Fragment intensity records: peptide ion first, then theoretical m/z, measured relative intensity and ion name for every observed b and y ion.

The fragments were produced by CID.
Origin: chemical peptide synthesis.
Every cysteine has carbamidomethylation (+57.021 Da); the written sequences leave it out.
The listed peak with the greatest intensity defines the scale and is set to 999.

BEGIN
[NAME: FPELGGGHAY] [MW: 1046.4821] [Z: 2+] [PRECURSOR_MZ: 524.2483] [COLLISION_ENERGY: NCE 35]
# M/Z	int	assignment
182.081	90	y1
245.128	170	b2
253.118	90	y2
281.124	70	y6^2
374.171	190	b3
390.177	30	y3
398.193	619	b8^2
433.711	809	b9^2
447.199	40	y4
450.714	999	y9^2
487.255	220	b4
504.220	110	y5
544.277	40	b5
561.242	559	y6
601.298	10	b6
658.320	20	b7
674.326	280	y7
795.378	230	b8
803.368	320	y8
866.416	50	b9
900.421	80	y9
END

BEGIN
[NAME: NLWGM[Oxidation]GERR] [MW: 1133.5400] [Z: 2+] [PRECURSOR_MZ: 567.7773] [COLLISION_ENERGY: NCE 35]
# M/Z	int	assignment
175.119	157	y1
228.134	78	b2
331.220	999	y2
332.663	98	y5^2
361.174	39	y6^2
414.214	235	b3
454.214	137	y7^2
460.263	39	y3
471.235	78	b4
480.721	20	b8^2
510.756	118	y8^2
517.284	78	y4
618.270	39	b5
664.320	20	y5
675.292	39	b6
721.341	59	y6
804.334	353	b7
907.420	20	y7
960.436	157	b8
END

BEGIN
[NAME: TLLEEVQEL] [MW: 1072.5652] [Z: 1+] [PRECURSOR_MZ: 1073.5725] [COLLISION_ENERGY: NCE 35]
# M/Z	int	assignment
389.203	20	y3
457.266	20	b4
488.271	30	y4
586.308	110	b5
617.314	30	y5
685.377	350	b6
746.357	40	y6
813.435	270	b7
859.441	70	y7
942.478	999	b8
END

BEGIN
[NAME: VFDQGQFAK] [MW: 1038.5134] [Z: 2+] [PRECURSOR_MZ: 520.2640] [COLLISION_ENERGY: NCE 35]
# M/Z	int	assignment
218.150	30	y2
247.144	260	b2
362.171	100	b3
365.218	90	y3
397.196	40	y7^2
470.730	240	y8^2
490.230	80	b4
493.277	30	y4
547.251	20	b5
550.298	200	y5
675.310	40	b6
678.357	150	y6
793.384	999	y7
822.378	20	b7
893.415	60	b8
940.452	80	y8
END

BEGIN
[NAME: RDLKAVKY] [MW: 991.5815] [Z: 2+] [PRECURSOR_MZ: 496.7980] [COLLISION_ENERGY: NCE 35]
# M/Z	int	assignment
182.081	40	y1
272.135	30	b2
292.679	20	b5^2
310.176	100	y2
342.214	30	b6^2
406.261	999	b7^2
409.245	20	y3
480.282	20	y4
513.314	60	b4
584.352	70	b5
683.420	450	b6
721.461	20	y6
END

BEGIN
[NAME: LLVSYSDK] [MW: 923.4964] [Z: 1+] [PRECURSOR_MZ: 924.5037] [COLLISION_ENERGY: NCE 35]
# M/Z	int	assignment
326.244	30	b3
349.172	190	y3
413.276	100	b4
512.235	310	y4
576.339	140	b5
599.267	999	y5
663.371	120	b6
698.336	669	y6
778.398	350	b7
811.420	100	y7
END

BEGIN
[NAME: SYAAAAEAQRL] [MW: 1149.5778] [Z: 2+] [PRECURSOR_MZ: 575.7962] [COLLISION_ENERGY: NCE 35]
# M/Z	int	assignment
251.103	70	b2
288.203	130	y2
322.140	100	b3
393.177	90	b4
415.230	10	y8^2
416.262	180	y3
450.749	40	y9^2
464.214	140	b5
487.299	240	y4
510.249	999	b10^2
532.280	70	y10^2
535.251	130	b6
616.341	260	y5
664.294	110	b7
687.378	320	y6
735.331	110	b8
758.416	190	y7
829.453	110	y8
863.389	110	b9
900.490	110	y9
1019.490	30	b10
END